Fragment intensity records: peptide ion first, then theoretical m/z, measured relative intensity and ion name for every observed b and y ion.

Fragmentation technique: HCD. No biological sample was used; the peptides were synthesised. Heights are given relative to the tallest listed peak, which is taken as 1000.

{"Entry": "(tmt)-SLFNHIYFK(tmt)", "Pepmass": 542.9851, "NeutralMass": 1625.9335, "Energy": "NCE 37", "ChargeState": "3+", "MZ": [317.202,376.276,414.732,430.286,468.779,471.274,523.344,577.355,686.407,691.398,799.492,936.550], "height": [70,310,370,440,10,30,350,200,770,1000,150,10], "ann": ["b1","y1","b5^2","b2","y5^2","b6^2","y2","b3","y3","b4","y4","y5"]}

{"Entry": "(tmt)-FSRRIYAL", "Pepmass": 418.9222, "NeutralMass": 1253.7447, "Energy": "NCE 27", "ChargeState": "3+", "MZ": [132.102,203.139,310.690,377.239,388.740,439.764,445.282,526.814,562.332,620.372], "height": [1000,378,108,81,324,54,54,135,162,135], "ann": ["y1","y2","b3^2","b1","b4^2","y7^2","b5^2","b6^2","b7^2","b3"]}

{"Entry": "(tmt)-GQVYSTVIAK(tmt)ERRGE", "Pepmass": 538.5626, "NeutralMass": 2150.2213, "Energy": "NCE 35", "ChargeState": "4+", "MZ": [148.060,259.146,287.192,361.183,396.573,415.250,429.596,463.279,492.289,502.296,514.319,517.284,537.815,546.644,579.667,594.357,597.689,622.353,643.891,677.382,694.415,737.931,764.414,817.980,819.462,865.462,868.996,964.530], "height": [20,276,31,20,31,592,41,112,174,71,1000,51,122,174,31,296,10,31,163,133,235,520,51,71,153,41,31,10], "ann": ["y1","y4^2","b1","y3","y8^3","b2","y9^3","y10^3","y11^3","y6^2","b3","y4","y7^2","y12^3","y13^3","y8^2","b12^3","y14^3","y9^2","b4","y10^2","y11^2","b5","b11^2","y12^2","b6","y13^2","b7"]}

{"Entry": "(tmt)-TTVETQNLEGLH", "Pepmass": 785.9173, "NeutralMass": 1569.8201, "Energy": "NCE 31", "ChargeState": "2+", "MZ": [156.077,269.161,326.182,331.218,432.266,455.225,456.233,531.334,568.309,660.377,682.352,761.424,889.483,911.458,1003.526,1040.501,1116.610,1139.569,1240.617,1245.652,1302.674,1415.758], "height": [1000,130,260,50,60,90,10,120,50,230,30,110,150,20,240,20,130,10,20,170,230,170], "ann": ["y1","y2","y3","b1","b2","y4","y8^2","b3","y5","b4","y6","b5","b6","y8","b7","y9","b8","y10","y11","b9","b10","b11"]}

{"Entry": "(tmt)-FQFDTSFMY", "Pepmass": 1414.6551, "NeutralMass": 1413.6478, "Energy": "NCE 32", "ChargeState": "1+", "MZ": [377.239,505.297,652.366,767.393,868.440,955.472,1102.541,1233.581], "height": [300,430,190,1000,310,460,300,180], "ann": ["b1","b2","b3","b4","b5","b6","b7","b8"]}

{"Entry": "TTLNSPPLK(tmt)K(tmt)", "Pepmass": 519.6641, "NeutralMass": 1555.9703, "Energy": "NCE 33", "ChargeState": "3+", "MZ": [203.103,367.270,376.276,430.230,472.339,517.262,520.865,564.381,621.403,677.945,943.670], "height": [106,30,106,15,303,15,1000,439,439,197,15], "ann": ["b2","y2^2","y1","b4","y4^2","b5","y5^2","y6^2","y7^2","y8^2","y4"]}

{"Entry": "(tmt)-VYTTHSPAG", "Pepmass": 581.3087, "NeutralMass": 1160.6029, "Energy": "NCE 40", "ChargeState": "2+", "MZ": [147.076,244.129,329.239,331.161,416.232,459.748,492.302,508.274,593.350,694.397,831.456,918.488], "height": [120,990,380,160,110,170,350,110,550,1000,190,40], "ann": ["y2","y3","b1","y4","b5^2","b6^2","b2","b7^2","b3","b4","b5","b6"]}

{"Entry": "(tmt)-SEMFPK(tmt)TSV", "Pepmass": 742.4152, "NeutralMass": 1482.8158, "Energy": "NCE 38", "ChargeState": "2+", "MZ": [205.118,317.202,446.245,577.285,589.836,640.360,663.424,683.876,724.354,760.477,821.406,907.545,1038.586,1167.628], "height": [10,210,580,660,290,180,70,170,760,1000,30,190,120,70], "ann": ["y2","b1","b2","b3","b6^2","b7^2","y4","b8^2","b4","y5","b5","y6","y7","y8"]}

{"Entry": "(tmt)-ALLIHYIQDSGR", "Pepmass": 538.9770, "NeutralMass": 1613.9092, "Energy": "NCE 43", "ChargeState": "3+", "MZ": [175.119,232.140,301.207,319.172,389.263,414.291,434.199,470.795,488.236,527.375,562.258,640.460,675.342,777.518,838.405,975.464], "height": [130,30,250,460,90,680,60,10,10,1000,140,530,210,20,160,30], "ann": ["y1","y2","b1","y3","b5^2","b2","y4","b6^2","y8^2","b3","y5","b4","y6","b5","y7","y8"]}

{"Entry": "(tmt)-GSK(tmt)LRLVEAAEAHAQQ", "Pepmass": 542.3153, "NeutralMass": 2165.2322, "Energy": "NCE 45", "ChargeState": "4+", "MZ": [147.076,275.135,287.192,334.227,366.244,371.922,374.224,404.945,422.786,447.959,471.638,483.231,495.317,500.837,538.331,557.379,562.010,606.913,671.435,706.953,742.472,806.993,842.512], "height": [250,30,20,70,150,10,10,30,60,260,260,10,520,60,1000,20,300,30,270,290,430,680,70], "ann": ["y1","y2","b1","b5^3","b3^2","b6^3","b2","b7^3","b4^2","b8^3","b9^3","y4","b10^3","b5^2","b11^3","b6^2","b12^3","b7^2","b8^2","b9^2","b10^2","b11^2","b12^2"]}

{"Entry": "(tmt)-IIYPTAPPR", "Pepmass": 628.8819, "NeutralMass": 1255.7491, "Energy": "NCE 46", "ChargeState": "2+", "MZ": [175.119,272.172,343.254,369.224,440.262,456.338,541.309,619.402,638.362,716.454,801.425,817.502,888.539,914.509], "height": [420,120,1000,310,120,810,30,610,170,20,70,70,20,70], "ann": ["y1","y2","b1","y3","y4","b2","y5","b3","y6","b4","y7","b5","b6","y8"]}

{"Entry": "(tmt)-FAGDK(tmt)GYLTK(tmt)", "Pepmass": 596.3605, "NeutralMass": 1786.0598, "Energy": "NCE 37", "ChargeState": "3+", "MZ": [376.276,377.239,448.276,477.323,489.295,505.297,517.805,584.379,599.337,620.324,641.892,655.879,670.403,705.922,753.471,810.492,1034.604,1197.667,1310.751], "height": [290,350,170,300,100,60,120,1000,260,680,140,180,210,370,70,160,10,20,10], "ann": ["y1","b1","b2","y2","b5^2","b3","b6^2","y6^2","b7^2","b4","y7^2","b8^2","y8^2","y9^2","y4","y5","b6","b7","b8"]}

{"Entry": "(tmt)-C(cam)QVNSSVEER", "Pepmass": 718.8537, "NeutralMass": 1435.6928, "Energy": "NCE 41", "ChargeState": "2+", "MZ": [175.119,304.162,390.201,433.204,518.259,532.273,617.328,619.305,706.337,731.371,818.403,820.380,905.435,919.448,1004.503,1047.506,1133.546,1262.588], "height": [1000,880,500,90,640,60,380,80,130,300,220,180,390,150,110,180,150,150], "ann": ["y1","y2","b1","y3","b2","y4","b3","y5","y6","b4","b5","y7","b6","y8","b7","y9","b8","b9"]}

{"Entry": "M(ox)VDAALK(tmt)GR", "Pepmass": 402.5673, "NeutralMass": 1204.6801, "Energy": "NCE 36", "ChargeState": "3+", "MZ": [175.119,232.140,247.111,295.203,351.745,362.138,387.263,422.782,480.295,529.830,589.398,702.482,773.519], "height": [360,90,50,100,280,20,310,1000,730,150,30,20,10], "ann": ["y1","y2","b2","y3^2","y4^2","b3","y5^2","y6^2","y7^2","y8^2","y3","y4","y5"]}